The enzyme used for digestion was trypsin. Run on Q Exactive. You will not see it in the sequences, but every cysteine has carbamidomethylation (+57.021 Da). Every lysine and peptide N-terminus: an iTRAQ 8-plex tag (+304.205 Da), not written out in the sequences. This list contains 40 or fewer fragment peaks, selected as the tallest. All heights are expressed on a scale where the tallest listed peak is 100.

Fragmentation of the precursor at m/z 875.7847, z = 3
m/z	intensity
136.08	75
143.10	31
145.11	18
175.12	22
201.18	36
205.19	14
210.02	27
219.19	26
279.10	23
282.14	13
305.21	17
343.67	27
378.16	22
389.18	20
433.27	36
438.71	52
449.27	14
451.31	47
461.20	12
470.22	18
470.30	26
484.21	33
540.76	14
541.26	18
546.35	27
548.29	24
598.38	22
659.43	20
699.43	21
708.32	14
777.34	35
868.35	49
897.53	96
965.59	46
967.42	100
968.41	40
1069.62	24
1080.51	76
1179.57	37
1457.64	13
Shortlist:
1. GADCCVLVYDVTAPTTFK - near certain, 99%
Mods: only the fixed ones; Chemical formula: C102[13C]14H185N27[15N]2O35S2; Calculated mass: 2624.3440 Da; Backbone bonds with an ion: 13 of 17; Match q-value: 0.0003; Residues the ladder does not order: G1-A2, Y9-D10, T12-A13, P14-T15
Annotation: {"451.31": "y1", "598.38": "y2", "699.43": "y3", "897.53": "y5", "449.27": "y5(2+)", "1069.62": "y7", "433.27": "b2", "548.29": "b3", "708.32": "b4", "868.35": "b5", "967.42": "b6", "1080.51": "b7", "1179.57": "b8", "1457.64": "b10", "279.10": "int YD", "378.16": "int VYD", "136.08": "imm. Y", "305.21": "intact tag"}